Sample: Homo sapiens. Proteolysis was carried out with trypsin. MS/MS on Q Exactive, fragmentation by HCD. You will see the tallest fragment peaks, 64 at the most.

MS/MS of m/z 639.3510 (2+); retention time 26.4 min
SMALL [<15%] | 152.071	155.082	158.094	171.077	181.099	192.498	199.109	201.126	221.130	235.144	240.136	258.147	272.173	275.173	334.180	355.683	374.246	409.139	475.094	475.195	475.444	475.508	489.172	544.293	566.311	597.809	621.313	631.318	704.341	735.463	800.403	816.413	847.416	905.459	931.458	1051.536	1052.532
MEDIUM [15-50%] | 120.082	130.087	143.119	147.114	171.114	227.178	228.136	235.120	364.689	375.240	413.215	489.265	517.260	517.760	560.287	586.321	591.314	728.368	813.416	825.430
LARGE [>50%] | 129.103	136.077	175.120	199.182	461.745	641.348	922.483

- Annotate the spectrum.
  y1 +R = 175.120 | y3 +SL = 375.240 | y5 +TD = 591.314 | y6 +H = 728.368 | y6++ = 364.689 | y7 +P = 825.430 | y7++ = 413.215 | y8 +P = 922.483 | y8++ = 461.745 | y9 +E = 1051.536 | b2 +LI = 227.178 | y1-NH3 = 158.094 | y6-H2O++ = 355.683 | y8-NH3 = 905.459 | y9-H2O++ = 517.260 | y9-NH3++ = 517.760 | a2 = 199.182 | y9 isotope = 1052.532

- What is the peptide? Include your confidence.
  LIEPPHTDSLR (99%)

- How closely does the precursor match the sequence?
  Calculation gives m/z 639.3461, hence an error of +7.7 ppm.